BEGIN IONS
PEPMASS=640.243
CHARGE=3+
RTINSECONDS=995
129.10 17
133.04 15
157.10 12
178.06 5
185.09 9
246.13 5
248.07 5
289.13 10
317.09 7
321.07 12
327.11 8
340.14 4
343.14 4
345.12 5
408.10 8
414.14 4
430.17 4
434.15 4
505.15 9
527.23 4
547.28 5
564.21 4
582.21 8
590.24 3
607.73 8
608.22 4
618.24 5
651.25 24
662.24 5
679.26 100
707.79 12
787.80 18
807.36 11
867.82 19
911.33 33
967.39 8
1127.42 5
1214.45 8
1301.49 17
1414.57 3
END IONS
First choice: PSC(+57.02)C(+57.02)ISSC(+57.02)C(+57.02)KPSC(+57.02)C(+57.02)R - high
Modified residues: carbamidomethylation on C3, carbamidomethylation on C4, carbamidomethylation on C8, carbamidomethylation on C9, carbamidomethylation on C13 and carbamidomethylation on C14
Formula: C70H119N25O26S6
Precursor neutral mass: 1917.707 Da
Residues the ladder does not order: S12-R15
Assignments:
m/z 133.04: imm C(cam)
m/z 157.10: a2
m/z 185.09: b2
m/z 248.07: int SC(+57.02)
m/z 289.13: int C(+57.02)K
m/z 321.07: int C(+57.02)C(+57.02)
m/z 327.11: b3-H2O
m/z 340.14: y5++
m/z 345.12: b3
m/z 408.10: int SC(+57.02)C(+57.02)
m/z 434.15: int C(+57.02)C(+57.02)I
m/z 505.15: b4
m/z 564.21: y8++
m/z 582.21: y4
m/z 590.24: a5
m/z 607.73: y9++
m/z 618.24: b5
m/z 651.25: y10++
m/z 662.24: y5-NH3
m/z 679.26: y5
m/z 707.79: y11++
m/z 787.80: y12++
m/z 807.36: y6
m/z 867.82: y13++
m/z 911.33: y14++
m/z 967.39: y7
m/z 1127.42: y8
m/z 1214.45: y9
m/z 1301.49: y10
m/z 1414.57: y11

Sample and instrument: Sample conditions: run type: standard. Fragmentation was carried out by HCD. Origin: chemical peptide synthesis.